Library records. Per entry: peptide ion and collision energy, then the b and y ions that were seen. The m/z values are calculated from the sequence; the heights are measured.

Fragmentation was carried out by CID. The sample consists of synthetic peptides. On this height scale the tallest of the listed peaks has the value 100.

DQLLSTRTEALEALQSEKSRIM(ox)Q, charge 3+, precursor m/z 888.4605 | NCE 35
- 282.152|3 y4^2+
- 294.112|13 y2
- 357.177|100 b3
- 389.716|7 y6^2+
- 407.196|11 y3
- 407.725|5 b7^2+
- 454.237|8 y7^2+
- 458.248|10 b8^2+
- 470.261|20 b4
- 497.753|16 y8^2+
- 557.293|16 b5
- 558.288|14 b10^2+
- 561.782|10 y9^2+
- 563.297|18 y4
- 618.324|20 y10^2+
- 650.329|57 y5
- 653.843|32 y11^2+
- 658.341|25 b6
- 679.352|40 b12^2+
- 714.870|60 b13^2+
- 718.364|11 y12^2+
- 771.412|26 b14^2+
- 778.424|46 y6
- 810.425|35 y14^2+
- 814.442|33 b7
- 835.441|33 b15^2+
- 907.467|36 y7
- 915.489|12 b8
- 925.470|20 y16^2+
- 943.479|30 b17^2+
- 994.499|97 y8
- 1003.520|15 y17^2+
- 1007.526|18 b18^2+
- 1044.532|45 b9
- 1051.042|26 b19^2+
- 1097.560|34 y19^2+
- 1115.569|44 b10
- 1122.557|60 y9
- 1129.093|86 b20^2+
- 1154.102|12 y20^2+
- 1185.635|86 b21^2+
- 1210.644|27 y21^2+
- 1228.653|50 b11
- 1235.641|18 y10
- 1259.152|24 b22^2+
- 1274.674|10 y22^2+
- 1306.678|11 y11
- 1357.696|35 b12
- 1428.733|36 b13
- 1435.721|6 y12
- 1541.817|28 b14
- 1548.805|1 y13
- 1619.842|1 y14
- 1669.875|9 b15
- 1756.908|4 b16
- 1885.950|3 b17

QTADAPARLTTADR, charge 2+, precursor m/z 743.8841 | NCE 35
- 230.114|1 b2
- 290.146|1 y2
- 301.151|1 b3
- 361.183|1 y3
- 406.206|1 b8^2+
- 416.178|1 b4
- 452.254|1 y8^2+
- 462.231|1 y4
- 487.215|1 b5
- 500.780|3 y9^2+
- 513.272|1 b10^2+
- 536.299|100 y10^2+
- 563.278|2 y5
- 584.267|1 b6
- 593.812|2 y11^2+
- 599.315|1 b12^2+
- 629.331|2 y12^2+
- 655.305|1 b7
- 656.828|1 b13^2+
- 676.362|3 y6
- 679.855|2 y13^2+
- 811.406|1 b8
- 832.464|1 y7
- 903.501|1 y8
- 924.490|1 b9
- 1000.553|1 y9
- 1025.537|1 b10
- 1071.591|2 y10
- 1126.585|1 b11
- 1186.617|1 y11
- 1197.622|1 b12
- 1257.655|1 y12
- 1312.649|11 b13
- 1358.702|1 y13

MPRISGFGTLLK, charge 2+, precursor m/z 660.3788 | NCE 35
- 229.101|2 b2
- 260.197|19 y2
- 321.673|1 b6^2+
- 368.224|7 y7^2+
- 373.281|11 y3
- 385.202|14 b3
- 395.207|1 b7^2+
- 423.718|1 b8^2+
- 468.282|1 y9^2+
- 474.242|15 b9^2+
- 474.329|15 y4
- 498.286|7 b4
- 530.784|17 b10^2+
- 531.350|21 y5
- 546.332|24 y10^2+
- 585.318|10 b5
- 587.326|12 b11^2+
- 594.859|11 y11^2+
- 642.339|90 b6
- 678.419|4 y6
- 735.440|9 y7
- 789.408|24 b7
- 822.472|8 y8
- 846.429|15 b8
- 935.556|18 y9
- 947.477|40 b9
- 1060.561|100 b10
- 1091.657|6 y10
- 1173.645|94 b11
- 1188.710|3 y11

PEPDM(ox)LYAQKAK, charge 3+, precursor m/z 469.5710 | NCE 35
- 147.113|1 y1
- 173.626|1 y3^2+
- 218.150|1 y2
- 227.103|12 b2
- 273.174|1 y5^2+
- 324.155|1 b3
- 346.245|2 y3
- 354.706|5 y6^2+
- 411.248|1 y7^2+
- 439.182|3 b4
- 474.303|1 y4
- 484.765|5 y8^2+
- 542.279|1 y9^2+
- 545.341|16 y5
- 586.218|7 b5
- 590.805|100 y10^2+
- 595.282|1 b10^2+
- 630.800|3 b11^2+
- 655.326|2 y11^2+
- 699.302|12 b6
- 708.404|6 y6
- 821.488|1 y7
- 862.365|2 b7
- 933.402|1 b8
- 968.523|1 y8
- 1061.461|1 b9
- 1083.550|1 y9

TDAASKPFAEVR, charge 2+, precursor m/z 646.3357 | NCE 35
- 217.082|5 b2
- 274.187|18 y2
- 288.119|8 b3
- 336.172|1 b7^2+
- 359.156|5 b4
- 403.230|1 y3
- 409.706|1 b8^2+
- 423.745|3 y7^2+
- 445.224|1 b9^2+
- 446.188|8 b5
- 467.261|3 y8^2+
- 474.267|1 y4
- 502.780|5 y9^2+
- 538.298|63 y10^2+
- 559.280|1 b11^2+
- 574.283|5 b6
- 595.812|4 y11^2+
- 621.336|2 y5
- 671.336|1 b7
- 718.388|100 y6
- 818.404|1 b8
- 846.483|14 y7
- 889.441|1 b9
- 933.515|19 y8
- 1004.552|3 y9
- 1018.484|17 b10
- 1075.589|2 y10
- 1117.552|2 b11

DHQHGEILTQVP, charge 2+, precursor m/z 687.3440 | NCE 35
- 215.139|1 y2
- 253.093|1 b2
- 343.198|1 y3
- 352.641|1 b6^2+
- 381.152|1 b3
- 409.183|1 b7^2+
- 444.245|1 y4
- 465.725|1 b8^2+
- 497.272|1 y9^2+
- 516.249|1 b9^2+
- 518.211|1 b4
- 557.329|1 y5
- 575.232|1 b5
- 580.278|21 b10^2+
- 629.812|100 b11^2+
- 629.831|100 y11^2+
- 670.413|1 y6
- 704.275|1 b6
- 799.456|1 y7
- 817.359|2 b7
- 856.477|1 y8
- 930.443|3 b8
- 993.536|1 y9
- 1031.490|1 b9
- 1121.595|1 y10
- 1159.549|2 b10
- 1258.617|1 b11
- 1258.654|1 y11

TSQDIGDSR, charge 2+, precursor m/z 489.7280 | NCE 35
- 175.119|23 y1
- 189.087|15 b2
- 262.151|45 y2
- 274.145|5 y5^2+
- 317.146|8 b3
- 377.178|11 y3
- 395.688|66 y7^2+
- 432.173|50 b4
- 434.199|100 y4
- 439.204|46 y8^2+
- 545.257|36 b5
- 547.283|24 y5
- 602.278|13 b6
- 662.310|43 y6
- 717.305|23 b7
- 790.369|32 y7
- 804.337|3 b8
- 877.401|3 y8

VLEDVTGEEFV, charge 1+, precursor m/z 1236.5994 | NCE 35
- 457.229|2 b4
- 523.240|1 y4
- 556.298|6 b5
- 580.261|1 y5
- 657.345|9 b6
- 681.309|13 y6
- 714.367|9 b7
- 780.377|6 y7
- 843.409|27 b8
- 895.404|3 y8
- 972.452|80 b9
- 1024.447|4 y9
- 1119.520|100 b10
- 1137.531|1 y10

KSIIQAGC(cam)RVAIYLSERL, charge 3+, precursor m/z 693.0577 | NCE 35
- 216.134|1 b2
- 288.203|2 y2
- 309.184|1 y5^2+
- 321.203|1 b6^2+
- 329.218|1 b3
- 417.246|2 y3
- 442.302|2 b4
- 447.258|1 y7^2+
- 482.777|1 y8^2+
- 504.278|5 y4
- 507.779|3 b9^2+
- 532.311|1 y9^2+
- 557.313|4 b10^2+
- 570.361|4 b5
- 592.832|5 b11^2+
- 610.362|10 y10^2+
- 617.362|8 y5
- 641.398|11 b6
- 649.374|26 b12^2+
- 690.377|1 y11^2+
- 698.420|1 b7
- 718.888|12 y12^2+
- 730.906|2 b13^2+
- 754.406|17 y13^2+
- 780.425|10 y6
- 787.448|5 b14^2+
- 818.435|33 y14^2+
- 830.964|1 b15^2+
- 858.450|2 b8
- 874.977|39 y15^2+
- 893.509|5 y7
- 895.485|2 b16^2+
- 931.519|33 y16^2+
- 964.546|5 y8
- 973.536|9 b17^2+
- 975.035|100 y17^2+
- 1014.551|1 b9
- 1063.615|2 y9
- 1113.620|1 b10
- 1184.657|1 b11
- 1297.741|1 b12
- 1460.804|1 b13

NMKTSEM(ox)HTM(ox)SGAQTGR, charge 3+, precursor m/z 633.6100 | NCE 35
- 231.127|1 y4^2+
- 232.140|1 y2
- 238.120|1 b4^2+
- 246.091|3 b2
- 295.156|1 y6^2+
- 333.188|1 y3
- 346.158|1 b6^2+
- 374.186|1 b3
- 412.190|1 y8^2+
- 419.675|1 b7^2+
- 461.247|1 y4
- 462.714|3 y9^2+
- 475.233|3 b4
- 488.205|2 b8^2+
- 531.243|4 y10^2+
- 532.284|1 y5
- 538.729|5 b9^2+
- 562.265|1 b5
- 589.305|7 y6
- 604.761|14 y11^2+
- 612.246|100 b10^2+
- 669.282|1 y12^2+
- 676.337|7 y7
- 684.273|1 b12^2+
- 691.308|6 b6
- 712.798|13 y13^2+
- 719.792|1 b13^2+
- 763.322|42 y14^2+
- 783.821|1 b14^2+
- 823.373|5 y8
- 827.370|23 y15^2+
- 834.345|1 b15^2+
- 838.343|1 b7
- 862.855|1 b16^2+
- 892.890|1 y16^2+
- 924.420|3 y9
- 975.402|2 b8
- 1061.479|1 y10
- 1076.450|1 b9
- 1208.515|1 y11